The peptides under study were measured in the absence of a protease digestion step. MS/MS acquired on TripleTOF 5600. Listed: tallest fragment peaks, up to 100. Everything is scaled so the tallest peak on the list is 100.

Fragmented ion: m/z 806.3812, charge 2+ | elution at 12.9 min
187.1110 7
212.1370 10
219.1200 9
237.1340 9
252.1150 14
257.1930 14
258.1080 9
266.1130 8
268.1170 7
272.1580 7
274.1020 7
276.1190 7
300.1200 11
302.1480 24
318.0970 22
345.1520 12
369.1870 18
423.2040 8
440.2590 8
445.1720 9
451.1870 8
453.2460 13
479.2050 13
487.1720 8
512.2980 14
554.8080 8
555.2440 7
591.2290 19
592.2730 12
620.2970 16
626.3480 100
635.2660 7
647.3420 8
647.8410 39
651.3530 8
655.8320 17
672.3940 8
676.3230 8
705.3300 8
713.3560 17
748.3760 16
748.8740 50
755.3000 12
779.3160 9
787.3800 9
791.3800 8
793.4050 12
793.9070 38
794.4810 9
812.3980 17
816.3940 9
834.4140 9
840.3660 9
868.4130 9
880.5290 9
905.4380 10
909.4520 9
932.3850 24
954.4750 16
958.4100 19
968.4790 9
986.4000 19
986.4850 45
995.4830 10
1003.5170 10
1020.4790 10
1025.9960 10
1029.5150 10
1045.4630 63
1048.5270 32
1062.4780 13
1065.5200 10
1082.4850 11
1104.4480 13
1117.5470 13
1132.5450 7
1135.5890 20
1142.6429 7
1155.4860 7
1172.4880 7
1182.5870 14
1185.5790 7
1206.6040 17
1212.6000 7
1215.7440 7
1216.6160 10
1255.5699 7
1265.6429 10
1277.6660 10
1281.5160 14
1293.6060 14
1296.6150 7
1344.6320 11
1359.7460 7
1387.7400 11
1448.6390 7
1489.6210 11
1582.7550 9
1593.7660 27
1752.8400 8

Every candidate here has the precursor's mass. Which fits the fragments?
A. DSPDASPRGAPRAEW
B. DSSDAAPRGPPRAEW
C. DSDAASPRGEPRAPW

Answer: C, DSDAASPRGEPRAPW.

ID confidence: secure, 99%
Peak labels:
258.1080 internal DAA
274.1020 internal SDA
302.1480 y2
318.0970 b3
620.2970 b12 2+
626.3480 y5
647.8410 y12 2+
655.8320 b13 2+
705.3300 y13 2+
748.8740 y14 2+
812.3980 y7
840.3660 b9-NH3
958.4100 a10
968.4790 y8
986.4000 b10
1048.5270 y9-NH3
1065.5200 y9
1135.5890 y10-NH3
1206.6040 y11-NH3
1277.6660 y12-NH3
1293.6060 b13-NH3